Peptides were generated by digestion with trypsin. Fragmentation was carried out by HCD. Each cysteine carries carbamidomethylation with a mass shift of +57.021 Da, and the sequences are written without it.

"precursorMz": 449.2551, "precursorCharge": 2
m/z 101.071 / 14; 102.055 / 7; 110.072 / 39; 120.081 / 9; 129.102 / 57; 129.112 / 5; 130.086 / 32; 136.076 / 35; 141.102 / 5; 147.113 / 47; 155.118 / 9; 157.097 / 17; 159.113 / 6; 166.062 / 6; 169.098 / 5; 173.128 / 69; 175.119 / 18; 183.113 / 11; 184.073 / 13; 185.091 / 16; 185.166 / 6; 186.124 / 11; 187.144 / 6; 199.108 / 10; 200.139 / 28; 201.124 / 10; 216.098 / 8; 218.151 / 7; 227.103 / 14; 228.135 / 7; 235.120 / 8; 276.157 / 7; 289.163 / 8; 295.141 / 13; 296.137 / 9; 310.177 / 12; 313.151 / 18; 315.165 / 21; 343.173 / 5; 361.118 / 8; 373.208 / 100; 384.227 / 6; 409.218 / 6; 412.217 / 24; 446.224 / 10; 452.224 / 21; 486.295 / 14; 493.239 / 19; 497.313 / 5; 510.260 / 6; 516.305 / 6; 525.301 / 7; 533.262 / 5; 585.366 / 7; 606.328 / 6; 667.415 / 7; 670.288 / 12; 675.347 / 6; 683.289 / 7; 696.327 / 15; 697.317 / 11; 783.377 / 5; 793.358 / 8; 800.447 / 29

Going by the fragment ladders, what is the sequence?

For precursor m/z 449.2551 and charge 2+: neutral mass 896.496 Da.

We read the y series from the C-terminus, starting from water plus a proton (19.018):
y1 147.113: +128.095 = K
y2 276.157: +129.044 = E
y3 373.208: +97.051 = P
y4 486.295: +113.087 = L/I
y5 585.366: +99.071 = V
y7 800.447: +215.081 = maybe N + T, or Q + S; order not shown
End of the y ladder to MH+: 97.06 = P

b series, read from the N-terminus, starting from a proton (1.007):
b2 185.091: +184.084 = maybe P + S; order not shown
b3 313.151: +128.060 = Q
b4 412.217: +99.066 = V
b5 525.301: +113.084 = L/I
MH+ - H2O - last b ion: 354.19 = residues not identified by this step

Given the precursor mass, the b ion at 185.091 and the y ion at 800.447 break bonds that are 87.03 apart: S

So the match is PSQVIPEK, and its mass works out to 896.497 Da. The steps do not tell L from I, so the letters chosen there are not shown by the ladders.

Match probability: 99%
Peak identities: 147.113 (y1+ +K), 276.157 (y2+ +E), 373.208 (y3+ +P), 486.295 (y4+ +I), 585.366 (y5+ +V), 800.447 (y7+ +SQ), 185.091 (b2+ +PS), 313.151 (b3+ +Q), 412.217 (b4+ +V), 525.301 (b5+ +I), 129.102 (y1-H2O+), 130.086 (y1-NH3+), 295.141 (b3-H2O+), 157.097 (a2+), 315.165 (int SQV), 101.071 (immonium Q), 102.055 (immonium E)